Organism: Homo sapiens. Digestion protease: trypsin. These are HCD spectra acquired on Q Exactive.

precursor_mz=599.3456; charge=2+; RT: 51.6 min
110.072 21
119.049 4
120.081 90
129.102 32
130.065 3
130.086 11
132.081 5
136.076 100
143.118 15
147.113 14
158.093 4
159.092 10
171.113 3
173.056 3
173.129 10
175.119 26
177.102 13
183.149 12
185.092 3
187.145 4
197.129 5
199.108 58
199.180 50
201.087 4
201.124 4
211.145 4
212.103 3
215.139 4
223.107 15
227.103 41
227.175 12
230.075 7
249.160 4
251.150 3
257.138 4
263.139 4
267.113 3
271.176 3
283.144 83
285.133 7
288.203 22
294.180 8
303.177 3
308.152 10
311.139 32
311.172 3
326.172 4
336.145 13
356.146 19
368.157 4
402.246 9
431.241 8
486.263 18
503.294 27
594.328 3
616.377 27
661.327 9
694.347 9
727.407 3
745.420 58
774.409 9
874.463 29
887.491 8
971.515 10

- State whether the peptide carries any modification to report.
  No, there is none to report.

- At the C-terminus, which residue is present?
  Arginine, symbol R.

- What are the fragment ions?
    745.420 y6+
  199.180 a2+
  874.463 y7+
  616.377 y5+
  503.294 y4+
  175.119 y1+
  288.203 y2+
  356.146 int(PEE)
  486.263 y8++
  227.175 b2+
  971.515 y8+
  402.246 y3+
  158.093 y1-NH3+
  271.176 y2-NH3+
  727.407 y6-H2O+

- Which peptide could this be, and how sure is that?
  ILPEEITNLR 0.99